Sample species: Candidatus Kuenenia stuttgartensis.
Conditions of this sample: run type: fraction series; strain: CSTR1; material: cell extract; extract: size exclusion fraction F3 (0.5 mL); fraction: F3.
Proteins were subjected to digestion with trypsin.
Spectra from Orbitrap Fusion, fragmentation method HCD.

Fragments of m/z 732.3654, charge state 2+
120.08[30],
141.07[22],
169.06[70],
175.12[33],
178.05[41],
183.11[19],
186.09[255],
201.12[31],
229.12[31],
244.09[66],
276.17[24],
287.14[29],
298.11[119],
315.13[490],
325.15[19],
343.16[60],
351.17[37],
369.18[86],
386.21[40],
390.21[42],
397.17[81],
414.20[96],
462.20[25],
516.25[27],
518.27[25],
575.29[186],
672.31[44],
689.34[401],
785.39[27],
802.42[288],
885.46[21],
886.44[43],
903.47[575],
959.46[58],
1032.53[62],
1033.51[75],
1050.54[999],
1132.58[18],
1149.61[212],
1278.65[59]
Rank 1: ANEVFTLNGQNTR - confident
PTMs: none
Elemental formula: C61H98N20O22
Theoretical neutral mass: 1462.7165 Da
Precursor error: -0.1 ppm
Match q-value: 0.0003
Species: Kuenenia stuttgartiensis
Observed mass: 1462.716 Da
Assigned peaks: 120.08: Imm-F, 169.06: b2-NH3, 175.12: y1, 186.09: b2, 201.12: int. EV-CO, 229.12: int. EV, 244.09: int. NE, 276.17: y2, 287.14: a3, 298.11: b3-NH3, 315.13: b3, 325.15: int. NEV-H2O, 343.16: int. NEV, 386.21: a4, 390.21: y3, 397.17: b4-NH3, 414.20: b4, 518.27: y4, 575.29: y5, 672.31: y6-NH3, 689.34: y6, 785.39: y7-NH3, 802.42: y7, 885.46: y8-H2O, 886.44: y8-NH3, 903.47: y8, 1032.53: y9-H2O, 1033.51: y9-NH3, 1050.54: y9, 1132.58: y10-NH3, 1149.61: y10, 1278.65: y11